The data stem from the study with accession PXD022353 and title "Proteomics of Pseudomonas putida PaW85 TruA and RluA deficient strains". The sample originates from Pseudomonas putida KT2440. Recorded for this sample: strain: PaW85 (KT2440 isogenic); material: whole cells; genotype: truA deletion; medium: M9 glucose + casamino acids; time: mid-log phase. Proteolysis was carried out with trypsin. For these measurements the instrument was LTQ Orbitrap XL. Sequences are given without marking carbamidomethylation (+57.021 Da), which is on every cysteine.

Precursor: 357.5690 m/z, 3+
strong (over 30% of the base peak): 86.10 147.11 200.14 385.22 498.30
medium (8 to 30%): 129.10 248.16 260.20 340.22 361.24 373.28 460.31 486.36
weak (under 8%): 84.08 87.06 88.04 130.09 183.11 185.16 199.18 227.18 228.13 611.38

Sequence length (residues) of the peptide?
It has 9 residues.

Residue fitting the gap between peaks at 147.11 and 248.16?
Observed difference: 101.05. Matching residue: threonine (T). Residue mass: 101.05.

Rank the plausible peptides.
  RIDIIVLTK: 99%

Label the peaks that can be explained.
{"y1": 147.11, "y2": 248.16, "y3": 361.24, "y4": 460.31, "b3": 385.22, "b4": 498.30, "b5": 611.38, "y1-H2O": 129.10, "y1-NH3": 130.09, "II-CO internal": 199.18, "II internal": 227.18, "Imm-K-NH3": 84.08, "Imm-L/I": 86.10, "Imm-D": 88.04}